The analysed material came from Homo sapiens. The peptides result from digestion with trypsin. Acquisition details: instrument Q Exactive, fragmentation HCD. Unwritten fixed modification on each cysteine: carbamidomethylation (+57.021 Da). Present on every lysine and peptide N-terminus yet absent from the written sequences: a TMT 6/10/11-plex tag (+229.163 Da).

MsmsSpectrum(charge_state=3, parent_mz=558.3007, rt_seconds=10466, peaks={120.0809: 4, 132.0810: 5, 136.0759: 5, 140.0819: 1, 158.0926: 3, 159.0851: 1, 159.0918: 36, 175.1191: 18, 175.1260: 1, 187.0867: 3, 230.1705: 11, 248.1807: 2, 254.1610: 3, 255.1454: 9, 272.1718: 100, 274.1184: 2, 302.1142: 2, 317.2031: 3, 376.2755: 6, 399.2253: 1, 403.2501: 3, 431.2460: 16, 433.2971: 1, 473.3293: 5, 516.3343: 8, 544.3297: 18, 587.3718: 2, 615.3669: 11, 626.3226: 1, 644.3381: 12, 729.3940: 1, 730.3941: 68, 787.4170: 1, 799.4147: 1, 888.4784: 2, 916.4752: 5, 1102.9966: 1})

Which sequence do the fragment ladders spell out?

Precursor neutral mass is 1671.880 Da (m/z 558.3007, charge state 3+).

y series, read from the C-terminus, beginning at water plus a proton (19.018):
y1 175.1191: +156.1013 = R
y2 272.1718: +97.0527 = P
y? 644.3381: +372.1663 = a gap consistent with W + W
Remainder from the last y ion to MH+: 1028.55 = a stretch of undetermined residues

The b series is read from the N-terminus and starts from a proton (1.007):
b1 317.2031: +316.1958 = S with the terminal +229.16
b2 431.2460: +114.0429 = N
b3 544.3297: +113.0837 = L/I
b4 615.3669: +71.0372 = A
b5 730.3941: +115.0272 = D
b6 916.4752: +186.0811 = W

The complement of y 644.3381 lies 113.08 from b 916.4752: L/I

What the steps support is SNLADWL(372.1663 Da)PR; they leave the rest open. Read L as L or I.

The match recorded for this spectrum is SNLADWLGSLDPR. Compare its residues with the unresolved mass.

372.1663 = GSLD (calculated 372.164)
The peptide's calculated mass is 1671.878 Da.

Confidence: 99%
Explained peaks:
* 175.1191 = y1
* 272.1718 = y2
* 644.3381 = y6
* 317.2031 = b1
* 431.2460 = b2
* 544.3297 = b3
* 615.3669 = b4
* 730.3941 = b5
* 916.4752 = b6
* 158.0926 = y1-NH3
* 254.1610 = y2-H2O
* 255.1454 = y2-NH3
* 626.3226 = y6-H2O
* 403.2501 = a2
* 516.3343 = a3
* 587.3718 = a4
* 888.4784 = a6
* 274.1184 = int DW-CO
* 302.1142 = int DW
* 159.0918 = imm(W)
* 230.1705 = whole tag